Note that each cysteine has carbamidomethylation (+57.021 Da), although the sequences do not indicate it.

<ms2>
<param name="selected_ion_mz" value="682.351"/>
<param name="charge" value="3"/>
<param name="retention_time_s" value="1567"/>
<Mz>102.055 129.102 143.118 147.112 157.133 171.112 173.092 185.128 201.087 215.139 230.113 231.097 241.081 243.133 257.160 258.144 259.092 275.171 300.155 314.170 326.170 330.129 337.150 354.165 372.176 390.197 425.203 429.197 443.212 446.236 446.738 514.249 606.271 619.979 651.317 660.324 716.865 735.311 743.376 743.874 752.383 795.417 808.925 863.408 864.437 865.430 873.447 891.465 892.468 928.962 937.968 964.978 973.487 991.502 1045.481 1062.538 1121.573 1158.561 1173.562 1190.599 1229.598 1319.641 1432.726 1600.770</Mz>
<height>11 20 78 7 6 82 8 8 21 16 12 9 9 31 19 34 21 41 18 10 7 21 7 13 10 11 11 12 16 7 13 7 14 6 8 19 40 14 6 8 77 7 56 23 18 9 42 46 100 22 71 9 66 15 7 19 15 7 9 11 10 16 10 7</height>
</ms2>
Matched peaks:
147.112: y1
275.171: y2
390.197: y3
606.271: y5
735.311: y6
863.408: y7
991.502: y8
1062.538: y9
1190.599: y10
1319.641: y11
660.324: y11(2+)
1432.726: y12
716.865: y12(2+)
752.383: y13(2+)
808.925: y14(2+)
873.447: y15(2+)
937.968: y16(2+)
973.487: y17(2+)
171.112: b2
300.155: b3
429.197: b4
129.102: y1-H2O
257.160: y2-H2O
258.144: y2-NH3
1173.562: y10-NH3
651.317: y11-H2O(2+)
743.376: y13-H2O(2+)
743.874: y13-NH3(2+)
864.437: y15-H2O(2+)
928.962: y16-H2O(2+)
964.978: y17-NH3(2+)
143.118: a2
157.133: internal LA-CO
173.092: internal AE-CO
185.128: internal LA
201.087: internal AE
215.139: internal EL-CO
231.097: internal EE-CO
241.081: internal EE-H2O
243.133: internal EL
259.092: internal EE
314.170: internal ELA
330.129: internal AEE
354.165: internal EEL-H2O
372.176: internal EEL
443.212: internal AEEL
102.055: immonium E
Best candidate: VAEELALEQAKKESEDQK, very high, 99%
Mods: none
Molecular formula: C86H145N23O34
Calculated monoisotopic mass: 2044.0324 Da
Share of listed intensity explained: 80%
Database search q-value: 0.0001
Species: Homo sapiens
Precursor neutral mass: 2044.031 Da

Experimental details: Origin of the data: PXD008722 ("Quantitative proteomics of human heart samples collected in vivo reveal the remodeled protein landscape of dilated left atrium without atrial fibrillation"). The biological material was derived from Homo sapiens. Conditions of this sample: material: right atrium biopsy; clinical group: mitral valve regurgitation; fraction: 3. Proteolysis: trypsin. Fragmentation by HCD; spectra measured on Q Exactive.